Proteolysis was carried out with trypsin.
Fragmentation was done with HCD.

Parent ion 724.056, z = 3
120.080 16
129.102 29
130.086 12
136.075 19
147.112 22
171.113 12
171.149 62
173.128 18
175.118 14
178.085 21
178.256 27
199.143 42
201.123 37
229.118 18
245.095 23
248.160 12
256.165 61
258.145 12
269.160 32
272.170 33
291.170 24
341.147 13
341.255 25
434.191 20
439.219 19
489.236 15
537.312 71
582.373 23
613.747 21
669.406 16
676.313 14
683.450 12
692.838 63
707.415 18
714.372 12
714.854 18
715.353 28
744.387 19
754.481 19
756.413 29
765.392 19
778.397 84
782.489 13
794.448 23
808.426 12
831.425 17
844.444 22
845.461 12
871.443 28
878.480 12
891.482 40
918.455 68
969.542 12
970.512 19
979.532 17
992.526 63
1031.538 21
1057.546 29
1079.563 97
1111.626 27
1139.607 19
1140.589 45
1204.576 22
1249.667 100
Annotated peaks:
147.112: y1
248.160: y2
744.387: y6
831.425: y7
918.455: y8
1031.538: y9
844.444: y15^2
582.373: b6
669.406: b7
782.489: b8
1139.607: b11
129.102: y1-H2O
130.086: y1-NH3
970.512: y18-NH3^2
1111.626: a11
136.075: immonium Y
Proposed sequence: GRGVLVSLNDQISSGYYITK, probability 99%
Monoisotopic mass: 2169.1430 Da
Bond coverage: 10 of 19
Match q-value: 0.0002
Neutral mass: 2169.146 Da